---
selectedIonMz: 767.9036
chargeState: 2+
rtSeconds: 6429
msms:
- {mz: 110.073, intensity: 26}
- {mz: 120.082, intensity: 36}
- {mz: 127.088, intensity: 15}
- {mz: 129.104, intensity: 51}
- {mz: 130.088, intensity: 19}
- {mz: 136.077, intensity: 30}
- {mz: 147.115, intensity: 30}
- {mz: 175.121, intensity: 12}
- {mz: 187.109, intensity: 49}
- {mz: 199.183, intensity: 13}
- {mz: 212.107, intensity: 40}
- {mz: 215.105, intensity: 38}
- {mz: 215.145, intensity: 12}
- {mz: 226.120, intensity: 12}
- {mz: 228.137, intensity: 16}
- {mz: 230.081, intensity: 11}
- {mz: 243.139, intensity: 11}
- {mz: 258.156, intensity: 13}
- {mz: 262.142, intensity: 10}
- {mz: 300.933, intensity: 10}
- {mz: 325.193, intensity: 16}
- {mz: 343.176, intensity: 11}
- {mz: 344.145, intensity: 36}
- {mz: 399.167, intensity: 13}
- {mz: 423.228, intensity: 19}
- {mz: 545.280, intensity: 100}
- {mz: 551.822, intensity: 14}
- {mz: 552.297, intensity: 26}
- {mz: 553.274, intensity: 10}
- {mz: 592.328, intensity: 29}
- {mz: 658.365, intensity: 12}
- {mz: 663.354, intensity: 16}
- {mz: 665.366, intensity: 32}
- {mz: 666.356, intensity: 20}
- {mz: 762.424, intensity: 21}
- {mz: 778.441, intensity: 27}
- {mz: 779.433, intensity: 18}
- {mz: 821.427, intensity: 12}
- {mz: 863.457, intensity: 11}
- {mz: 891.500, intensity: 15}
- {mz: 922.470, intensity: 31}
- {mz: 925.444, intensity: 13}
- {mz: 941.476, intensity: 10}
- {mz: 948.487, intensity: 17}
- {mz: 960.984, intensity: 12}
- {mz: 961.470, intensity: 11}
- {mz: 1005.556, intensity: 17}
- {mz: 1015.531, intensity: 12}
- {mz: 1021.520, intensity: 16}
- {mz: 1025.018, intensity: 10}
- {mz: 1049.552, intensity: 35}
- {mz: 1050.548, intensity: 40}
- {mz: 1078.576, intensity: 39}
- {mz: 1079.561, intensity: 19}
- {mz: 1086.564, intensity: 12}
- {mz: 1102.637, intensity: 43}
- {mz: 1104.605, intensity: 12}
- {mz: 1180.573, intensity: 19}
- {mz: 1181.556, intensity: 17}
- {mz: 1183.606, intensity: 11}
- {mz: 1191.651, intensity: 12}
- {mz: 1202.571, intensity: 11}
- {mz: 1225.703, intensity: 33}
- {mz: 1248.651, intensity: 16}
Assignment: DVELGVTYIPWDK
Match confidence: 0.99
Calculated mass: 1533.7715 Da
Precursor mass error: +13.8 ppm
Explained intensity: 34%
Cleavages seen: 9 of 12
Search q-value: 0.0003
Precursor neutral mass: 1533.793 Da
Order taken from the database: D1-V2, G5-V6, P10-W11
Matched peaks: 147.115 y1; 262.142 y2; 545.280 y4; 658.365 y5; 821.427 y6; 922.470 y7; 1078.576 y9; 1191.651 y10; 215.105 b2; 344.145 b3; 129.104 y1-H2O; 130.088 y1-NH3; 187.109 a2; 136.077 immonium Y

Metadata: The analysed material came from Homo sapiens. Sample conditions: strain: HK-2; material: cells; treatment: sodium oxalate. enzyme=trypsin. For these measurements the instrument was Q Exactive and fragmentation was done by HCD.